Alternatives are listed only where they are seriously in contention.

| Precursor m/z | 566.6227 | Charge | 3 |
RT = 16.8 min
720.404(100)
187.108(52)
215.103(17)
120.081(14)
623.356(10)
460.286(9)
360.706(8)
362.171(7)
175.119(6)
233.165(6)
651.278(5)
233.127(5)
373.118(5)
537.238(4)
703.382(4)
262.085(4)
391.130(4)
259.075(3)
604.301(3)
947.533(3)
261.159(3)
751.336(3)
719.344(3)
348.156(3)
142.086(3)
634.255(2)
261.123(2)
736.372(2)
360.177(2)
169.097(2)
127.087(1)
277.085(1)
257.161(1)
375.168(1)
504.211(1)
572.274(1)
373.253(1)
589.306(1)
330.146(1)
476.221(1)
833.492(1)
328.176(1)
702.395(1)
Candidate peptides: {"DVFLEM[+15.9949]NIPYSVVR": 0.99}
PTMs: oxidation on M6; Molecular formula: C77H120N18O23S; Precursor mass error: -1.9 ppm; Bond coverage: 10 of 13; Protein match: Complement C5 (C5, P01031)
Assigned peaks:
* 175.119 = y1
* 373.253 = y3
* 460.286 = y4
* 623.356 = y5
* 720.404 = y6
* 360.706 = y6 2+
* 833.492 = y7
* 947.533 = y8
* 215.103 = b2
* 362.171 = b3
* 604.301 = b5
* 751.336 = b6
* 257.161 = y2-NH3
* 702.395 = y6-H2O
* 703.382 = y6-NH3
* 187.108 = a2
* 233.127 = int PY-CO
* 233.165 = int FL-CO
* 259.075 = int EM[+15.9949]-H2O
* 261.123 = int PY
* 261.159 = int FL
* 262.085 = int M[+15.9949]N
* 277.085 = int EM[+15.9949]
* 330.146 = int PYS-H2O
* 348.156 = int PYS
* 373.118 = int EM[+15.9949]N-H2O
* 375.168 = int M[+15.9949]NI
* 391.130 = int EM[+15.9949]N
* 504.211 = int LEM[+15.9949]N
* 537.238 = int FLEM[+15.9949]
* 120.081 = imm F

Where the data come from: Species of origin: Homo sapiens. The proteins had been digested by trypsin. Fragmentation: HCD.